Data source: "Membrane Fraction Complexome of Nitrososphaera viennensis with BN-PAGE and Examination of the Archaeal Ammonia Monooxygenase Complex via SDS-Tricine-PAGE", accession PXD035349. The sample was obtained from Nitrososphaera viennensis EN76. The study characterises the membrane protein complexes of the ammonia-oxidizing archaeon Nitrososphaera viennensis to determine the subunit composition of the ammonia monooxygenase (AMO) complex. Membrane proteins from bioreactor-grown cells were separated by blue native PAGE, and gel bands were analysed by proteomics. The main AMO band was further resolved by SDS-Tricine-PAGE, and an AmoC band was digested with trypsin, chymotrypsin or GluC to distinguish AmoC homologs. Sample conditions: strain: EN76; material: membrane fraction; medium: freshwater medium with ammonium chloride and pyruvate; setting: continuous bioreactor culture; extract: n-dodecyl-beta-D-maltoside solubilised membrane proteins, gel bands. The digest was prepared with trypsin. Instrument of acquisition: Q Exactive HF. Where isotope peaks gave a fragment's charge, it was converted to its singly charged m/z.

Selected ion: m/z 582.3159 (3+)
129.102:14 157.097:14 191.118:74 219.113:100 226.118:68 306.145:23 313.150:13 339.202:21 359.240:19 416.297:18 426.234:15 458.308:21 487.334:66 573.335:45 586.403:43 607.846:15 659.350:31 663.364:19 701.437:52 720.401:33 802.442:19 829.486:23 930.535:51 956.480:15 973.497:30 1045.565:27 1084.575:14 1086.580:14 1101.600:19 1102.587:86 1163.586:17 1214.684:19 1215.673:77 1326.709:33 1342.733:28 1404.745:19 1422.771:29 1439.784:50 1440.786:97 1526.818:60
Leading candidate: FASPQLGNTQDVALRK
Certainty: confident
Modifications: none; Mass error: -0.5 ppm; Share of listed intensity explained: 57%; Species: Nitrososphaera viennensis; Measured neutral mass: 1743.926 Da
Ion assignments: 219.113 b2 | 191.118 a2 | 226.118 int. PQ | 487.334 y4 | 1526.818 y14 | 930.535 y8 | 1439.784 y13 | 586.403 y5 | 720.401 y13²⁺ | 1422.771 y13-NH3 | 1342.733 y12 | 306.145 b3 | 829.486 y7 | 339.202 int. PQL | 663.364 y12-NH3²⁺ | 1101.600 y10 | 1214.684 y11 | 416.297 y3 | 426.234 int. SPQL | 607.846 y11²⁺ | 129.102 y1-H2O | 1084.575 y10-NH3 | 313.150 int. SPQ